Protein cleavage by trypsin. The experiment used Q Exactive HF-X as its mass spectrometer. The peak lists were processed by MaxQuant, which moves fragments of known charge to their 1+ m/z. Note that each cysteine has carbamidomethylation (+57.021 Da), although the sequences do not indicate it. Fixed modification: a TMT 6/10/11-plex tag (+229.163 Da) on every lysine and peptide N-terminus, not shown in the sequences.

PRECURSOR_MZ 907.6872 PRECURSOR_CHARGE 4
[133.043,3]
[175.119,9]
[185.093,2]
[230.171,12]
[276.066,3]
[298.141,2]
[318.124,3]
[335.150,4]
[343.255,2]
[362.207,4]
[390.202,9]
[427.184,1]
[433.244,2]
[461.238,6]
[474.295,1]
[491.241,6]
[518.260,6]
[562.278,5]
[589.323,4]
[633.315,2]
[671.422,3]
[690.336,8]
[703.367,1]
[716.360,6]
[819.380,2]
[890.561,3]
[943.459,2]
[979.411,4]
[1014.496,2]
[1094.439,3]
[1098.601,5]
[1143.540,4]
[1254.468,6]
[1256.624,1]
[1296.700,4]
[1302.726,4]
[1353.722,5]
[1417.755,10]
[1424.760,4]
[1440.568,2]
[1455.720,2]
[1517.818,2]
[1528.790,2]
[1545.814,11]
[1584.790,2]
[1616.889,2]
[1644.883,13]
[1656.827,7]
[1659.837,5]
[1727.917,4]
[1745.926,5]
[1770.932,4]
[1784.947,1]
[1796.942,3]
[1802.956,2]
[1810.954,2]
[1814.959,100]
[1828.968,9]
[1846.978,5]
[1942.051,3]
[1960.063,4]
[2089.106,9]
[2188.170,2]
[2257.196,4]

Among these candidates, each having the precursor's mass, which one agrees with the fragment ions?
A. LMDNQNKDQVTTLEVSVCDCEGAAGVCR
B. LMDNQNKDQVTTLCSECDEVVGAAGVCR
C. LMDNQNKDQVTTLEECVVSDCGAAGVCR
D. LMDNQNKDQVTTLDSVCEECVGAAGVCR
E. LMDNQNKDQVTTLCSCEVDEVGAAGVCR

The answer is A, LMDNQNKDQVTTLEVSVCDCEGAAGVCR.

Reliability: 99%
Peak annotations: 133.043 is Imm-C(cam), 175.119 is y1, 230.171 is whole tag, 318.124 is y2-NH3, 335.150 is y2, 343.255 is b1, 474.295 is b2, 491.241 is y4, 562.278 is y5, 589.323 is b3, 633.315 is y6, 690.336 is y7, 703.367 is b4, 819.380 is y8, 979.411 is y9, 1094.439 is y10, 1254.468 is y11, 1302.726 is b7, 1417.755 is b8, 1440.568 is y13, 1517.818 is a9, 1528.790 is b9-NH3, 1545.814 is b9, 1616.889 is a10, 1644.883 is b10, 1727.917 is b11-H2O, 1745.926 is b11, 1828.968 is b12-H2O, 1846.978 is b12, 1942.051 is b13-H2O, 1960.063 is b13, 2089.106 is b14, 2188.170 is b15, 2257.196 is b16-H2O